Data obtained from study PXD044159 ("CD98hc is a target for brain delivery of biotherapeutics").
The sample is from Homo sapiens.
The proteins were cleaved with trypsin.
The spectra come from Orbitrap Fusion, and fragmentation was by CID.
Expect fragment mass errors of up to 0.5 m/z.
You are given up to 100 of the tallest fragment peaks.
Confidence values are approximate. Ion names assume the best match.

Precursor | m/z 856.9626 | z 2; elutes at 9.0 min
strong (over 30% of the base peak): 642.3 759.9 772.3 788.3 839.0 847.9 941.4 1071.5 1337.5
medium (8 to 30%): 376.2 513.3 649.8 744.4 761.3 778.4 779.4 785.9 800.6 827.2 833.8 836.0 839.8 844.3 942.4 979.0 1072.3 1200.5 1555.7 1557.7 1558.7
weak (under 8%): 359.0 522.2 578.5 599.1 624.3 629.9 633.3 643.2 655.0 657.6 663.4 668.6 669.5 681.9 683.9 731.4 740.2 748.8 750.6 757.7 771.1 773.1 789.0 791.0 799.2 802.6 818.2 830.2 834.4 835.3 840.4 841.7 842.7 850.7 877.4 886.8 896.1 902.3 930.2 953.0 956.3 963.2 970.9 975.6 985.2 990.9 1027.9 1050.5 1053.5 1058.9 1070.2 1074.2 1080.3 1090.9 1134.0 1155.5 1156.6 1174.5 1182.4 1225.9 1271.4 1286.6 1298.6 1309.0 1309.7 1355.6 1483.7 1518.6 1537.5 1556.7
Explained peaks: 376.2 (y_1 +K(+229.16)), 513.3 (y_2 +H), 642.3 (y_3 +E), 844.3 (y_5 +SD), 941.4 (y_6 +P), 1298.6 (y_7 +K(+229.16)), 649.8 (y_7^2), 731.4 (y_8^2 +Y), 759.9 (y_9^2 +G), 788.3 (y_10^2 +G), 772.3 (b_5), 1071.5 (b_8 +PSD), 1200.5 (b_9 +E), 1337.5 (b_10 +H), 624.3 (y_3-18), 1557.7 (y_10-18), 779.4 (y_10-18^2), 1053.5 (b_8-18), 1182.4 (b_9-18), 744.4 (a_5), 847.9 (precursor-18^2), 643.2 (y_3 isotope), 773.1 (b_5 isotope), 942.4 (y_6 isotope), 1072.3 (b_8 isotope)
Potential peptides:
1. HGGYK(+229.16)PSDEHK(+229.16) (0.99)
Elemental formula: C70[13C]8H119N19[15N]2O22 | Theoretical neutral mass: 1711.9048 Da | Precursor mass error: +3.4 ppm | Explained intensity: 59% | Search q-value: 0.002 | From protein: Creatine kinase B-type (CKB, P12277) | Position in protein: 97-107 | Organism: Homo sapiens | Order taken from the database: S7-D8